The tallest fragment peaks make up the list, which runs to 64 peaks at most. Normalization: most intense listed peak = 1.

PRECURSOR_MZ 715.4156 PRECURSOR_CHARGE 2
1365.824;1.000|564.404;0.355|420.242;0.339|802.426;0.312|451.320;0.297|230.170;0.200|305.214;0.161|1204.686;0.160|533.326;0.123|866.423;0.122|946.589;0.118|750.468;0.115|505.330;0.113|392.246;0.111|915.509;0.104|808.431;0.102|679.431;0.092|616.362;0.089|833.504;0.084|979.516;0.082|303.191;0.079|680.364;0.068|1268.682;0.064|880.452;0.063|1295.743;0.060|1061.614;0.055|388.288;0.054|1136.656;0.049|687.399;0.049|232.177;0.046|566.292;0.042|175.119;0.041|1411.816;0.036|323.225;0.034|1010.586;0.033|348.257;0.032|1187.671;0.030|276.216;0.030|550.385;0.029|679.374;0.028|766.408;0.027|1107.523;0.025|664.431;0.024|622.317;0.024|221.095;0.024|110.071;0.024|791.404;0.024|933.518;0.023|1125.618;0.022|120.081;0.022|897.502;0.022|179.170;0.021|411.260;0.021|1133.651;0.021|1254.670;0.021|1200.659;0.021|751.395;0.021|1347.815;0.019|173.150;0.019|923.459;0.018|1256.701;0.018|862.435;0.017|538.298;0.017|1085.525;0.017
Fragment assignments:
451.320 → y1 +K[TMTpro]
564.404 → y2 +L
679.431 → y3 +D
750.468 → y4 +A
897.502 → y5 +M[Oxidation]
1010.586 → y6 +L
420.242 → b1 +[TMTpro]-D
533.326 → b2 +L
680.364 → b3 +M[Oxidation]
751.395 → b4 +A
866.423 → b5 +D
979.516 → b6 +L
833.504 → y5-CH4SO
946.589 → y6-CH4SO
616.362 → b3-CH4SO
687.399 → b4-CH4SO
802.426 → b5-CH4SO
915.509 → b6-CH4SO
392.246 → a1
505.330 → a2
305.214 → whole tag
Proposed sequence: [TMTpro]-DLM[Oxidation]ADLK[TMTpro] 0.99
Modifications: a TMTpro tag on the N-terminus, oxidation on M3 and a TMTpro tag on K7 | Chemical formula: C50[13C]14H110N10[15N]4O19S | Calculated monoisotopic mass: 1428.8143 Da | Precursor error: +1.6 ppm | Explained intensity: 51% | Measured neutral mass: 1428.817 Da

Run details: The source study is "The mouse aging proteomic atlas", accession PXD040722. Sampled organism(s): Mus musculus. Conditions of this sample: strain: C57BL/6J; genotype: wild type; mixed in run: ages 6, 15, 24 and 30 months. Protein digestion was performed with trypsin. Spectrometer: Orbitrap Fusion Lumos.